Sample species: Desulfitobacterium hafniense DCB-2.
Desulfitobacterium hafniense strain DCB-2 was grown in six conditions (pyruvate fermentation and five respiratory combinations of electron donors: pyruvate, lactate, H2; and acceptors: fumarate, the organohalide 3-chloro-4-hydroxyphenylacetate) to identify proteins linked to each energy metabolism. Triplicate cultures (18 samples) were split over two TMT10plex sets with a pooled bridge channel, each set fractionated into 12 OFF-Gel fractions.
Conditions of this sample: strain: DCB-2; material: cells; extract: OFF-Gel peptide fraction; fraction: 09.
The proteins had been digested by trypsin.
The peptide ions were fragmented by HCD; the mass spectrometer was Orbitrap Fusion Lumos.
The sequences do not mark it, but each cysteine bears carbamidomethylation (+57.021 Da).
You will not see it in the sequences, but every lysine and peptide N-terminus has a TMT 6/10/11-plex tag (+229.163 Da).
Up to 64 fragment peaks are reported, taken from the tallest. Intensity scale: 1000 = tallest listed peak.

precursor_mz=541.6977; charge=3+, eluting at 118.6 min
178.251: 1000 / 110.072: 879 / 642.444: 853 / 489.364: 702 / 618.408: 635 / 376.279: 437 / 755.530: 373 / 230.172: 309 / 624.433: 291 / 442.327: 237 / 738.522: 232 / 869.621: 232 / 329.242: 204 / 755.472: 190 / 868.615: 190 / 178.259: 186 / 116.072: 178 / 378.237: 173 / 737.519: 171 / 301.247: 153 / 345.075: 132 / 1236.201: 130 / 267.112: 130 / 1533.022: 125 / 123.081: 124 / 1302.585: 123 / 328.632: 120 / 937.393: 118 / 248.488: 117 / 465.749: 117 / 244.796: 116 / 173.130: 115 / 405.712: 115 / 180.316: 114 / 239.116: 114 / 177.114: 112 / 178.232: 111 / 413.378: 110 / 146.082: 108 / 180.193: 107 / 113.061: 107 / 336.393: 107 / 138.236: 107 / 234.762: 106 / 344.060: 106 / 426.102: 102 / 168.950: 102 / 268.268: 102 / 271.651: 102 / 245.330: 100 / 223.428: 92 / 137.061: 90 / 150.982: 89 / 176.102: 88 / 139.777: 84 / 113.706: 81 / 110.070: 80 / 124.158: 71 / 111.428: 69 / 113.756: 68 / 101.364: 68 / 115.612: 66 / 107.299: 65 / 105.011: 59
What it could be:
- VLVTLLHELK, firm
Chemical formula: C71[13C]8H137N15[15N]2O18
Calculated mass: 1622.0537 Da
Precursor mass error: +10.8 ppm
From protein: Acetyl-CoA acetyltransferase (Dhaf_2857, B8FXG1)
Species: Desulfitobacterium hafniense
Order not shown by the fragments: V3-T4
Peak assignments:
mz,ion
110.07,immonium H
642.44,b4
489.36,y2
618.41,y3
376.28,y1
755.53,b5
230.17,tag ion
624.43,b4-18
442.33,b2
329.24,b1
755.47,y4
868.62,b6
378.24,y4^2
737.52,b5-18
301.25,a1
267.11,HE internal
239.12,HE-28 internal